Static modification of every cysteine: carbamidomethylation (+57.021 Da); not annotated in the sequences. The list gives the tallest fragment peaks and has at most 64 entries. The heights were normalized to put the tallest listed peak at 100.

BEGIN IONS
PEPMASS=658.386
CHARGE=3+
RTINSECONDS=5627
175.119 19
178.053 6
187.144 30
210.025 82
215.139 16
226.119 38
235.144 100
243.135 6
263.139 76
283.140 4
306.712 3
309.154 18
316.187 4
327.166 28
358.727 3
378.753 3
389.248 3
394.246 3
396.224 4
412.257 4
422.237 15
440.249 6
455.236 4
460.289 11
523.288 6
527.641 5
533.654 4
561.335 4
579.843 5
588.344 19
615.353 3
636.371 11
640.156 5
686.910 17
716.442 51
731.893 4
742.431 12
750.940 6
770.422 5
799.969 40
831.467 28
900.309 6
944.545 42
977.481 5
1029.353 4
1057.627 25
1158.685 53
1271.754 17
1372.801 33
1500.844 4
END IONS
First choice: VYLPQTITILDKQATLR
Confidence in the match: 99%
Cleavages seen: 13 of 16; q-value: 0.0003; Protein match: Alpha-2-macroglobulin isoform X1 (LOC106612540, A0ABM3FAX4); Location: 237-253; Taxon: Salmo salar; Measured neutral mass: 1972.136 Da; Stretches of unproven order: V1-Y2, L3-P4, T15-L16
Explained peaks: a2 235.14, b2 263.14, y10 1158.69, y6 716.44, y8 944.55, internal PQ 226.12, y12 1372.80, internal TI-CO 187.14, y7 831.47, internal PQT 327.17, y9 1057.63, y1 175.12, y5 588.34, internal PQT-H2O 309.15, y12++ 686.91, y11 1271.75, internal TI 215.14, y13-NH3++ 742.43, y4 460.29, internal LPQT 440.25, y13++ 750.94, y10++ 579.84, internal TIT 316.19, y3 389.25, y6++ 358.73

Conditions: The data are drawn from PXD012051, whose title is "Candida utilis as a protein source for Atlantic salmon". The sample was taken from Salmo salar. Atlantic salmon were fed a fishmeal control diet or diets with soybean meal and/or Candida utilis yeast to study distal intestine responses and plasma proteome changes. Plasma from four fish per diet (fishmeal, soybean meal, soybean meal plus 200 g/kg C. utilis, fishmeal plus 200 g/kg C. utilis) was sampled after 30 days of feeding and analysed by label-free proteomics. Sample conditions: material: blood plasma. The enzyme used for digestion was trypsin. Which instrument? Q Exactive.